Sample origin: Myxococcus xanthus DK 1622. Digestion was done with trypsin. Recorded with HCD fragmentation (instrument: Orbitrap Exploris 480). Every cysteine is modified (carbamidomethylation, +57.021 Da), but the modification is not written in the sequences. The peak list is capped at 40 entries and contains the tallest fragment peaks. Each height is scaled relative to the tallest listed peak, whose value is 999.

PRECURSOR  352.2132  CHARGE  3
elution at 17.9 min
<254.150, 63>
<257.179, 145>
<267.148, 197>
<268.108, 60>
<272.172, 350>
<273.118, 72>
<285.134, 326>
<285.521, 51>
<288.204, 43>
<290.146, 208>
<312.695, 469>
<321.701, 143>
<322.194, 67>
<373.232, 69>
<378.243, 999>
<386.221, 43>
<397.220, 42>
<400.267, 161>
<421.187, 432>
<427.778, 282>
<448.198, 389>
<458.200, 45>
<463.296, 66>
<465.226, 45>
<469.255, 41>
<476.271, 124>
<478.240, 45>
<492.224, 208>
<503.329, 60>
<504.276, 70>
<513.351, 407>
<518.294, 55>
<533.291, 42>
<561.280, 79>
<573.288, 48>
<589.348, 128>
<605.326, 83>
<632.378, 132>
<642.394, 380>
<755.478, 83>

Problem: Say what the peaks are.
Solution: [(272.172, "y2 +PR"), (400.267, "y3 +K"), (513.351, "y4 +L"), (257.179, "y4++"), (642.394, "y5 +E"), (321.701, "y5++"), (755.478, "y6 +L"), (378.243, "y6++"), (427.778, "y7++ +V"), (285.521, "y7+++"), (463.296, "y8++ +A"), (312.695, "y5-H2O++")]

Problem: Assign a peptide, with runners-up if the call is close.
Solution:
#1 EAVLELKPR [high]
Another precursor seems to contribute: FHYIAMDR (3+), giving b2 285.134, y2 290.146, y3 421.187, b3 448.198, y4 492.224, b4 561.280